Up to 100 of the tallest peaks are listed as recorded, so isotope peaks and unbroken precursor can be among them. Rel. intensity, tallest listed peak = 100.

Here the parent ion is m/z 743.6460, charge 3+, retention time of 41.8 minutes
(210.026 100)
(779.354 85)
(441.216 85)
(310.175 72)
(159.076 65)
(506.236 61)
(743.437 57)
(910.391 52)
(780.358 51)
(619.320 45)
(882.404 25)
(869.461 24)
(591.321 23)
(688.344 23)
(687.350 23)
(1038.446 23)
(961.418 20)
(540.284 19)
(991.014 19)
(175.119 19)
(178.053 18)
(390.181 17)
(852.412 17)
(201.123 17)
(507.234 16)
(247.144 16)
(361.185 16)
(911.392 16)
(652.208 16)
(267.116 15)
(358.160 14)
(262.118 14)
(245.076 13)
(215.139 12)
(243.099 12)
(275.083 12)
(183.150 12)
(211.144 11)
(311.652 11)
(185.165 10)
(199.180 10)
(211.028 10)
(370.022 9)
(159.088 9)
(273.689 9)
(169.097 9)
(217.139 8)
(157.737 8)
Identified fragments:
310.175  y2
441.216  y3
540.284  y4
687.350  y5
961.418  y7
506.236  b4
619.320  b5
779.354  b6
390.181  b6^2+
910.391  b7
1038.446  b8
159.076  a2
591.321  a5
247.144  FV internal
262.118  NF internal
275.083  C[+57.0215]N internal
361.185  NFV internal
780.358  b6 M+1
911.392  b7 M+1
Interpretation: DAYRLC[+57.0215]MQDDC[+57.0215]NFVMYK (near certain)
PTMs: carbamidomethylation on C6 and carbamidomethylation on C11; Calculated mass: 2227.9159 Da; Error: +0.1 ppm; Share of listed intensity explained: 57%; Bond coverage: 10 of 16; Source protein: Mannose-specific lectin (LOC106597230, A0A1S3QW80); Species: Salmo salar; Residues whose order the peaks leave open: D1-R4, C11-N12, Y16-K17

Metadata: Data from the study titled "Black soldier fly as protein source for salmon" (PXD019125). The sample was obtained from Salmo salar. Sample details: material: skin mucus; time: 7 weeks of feeding. Proteolysis: trypsin. Acquired on Q Exactive with HCD.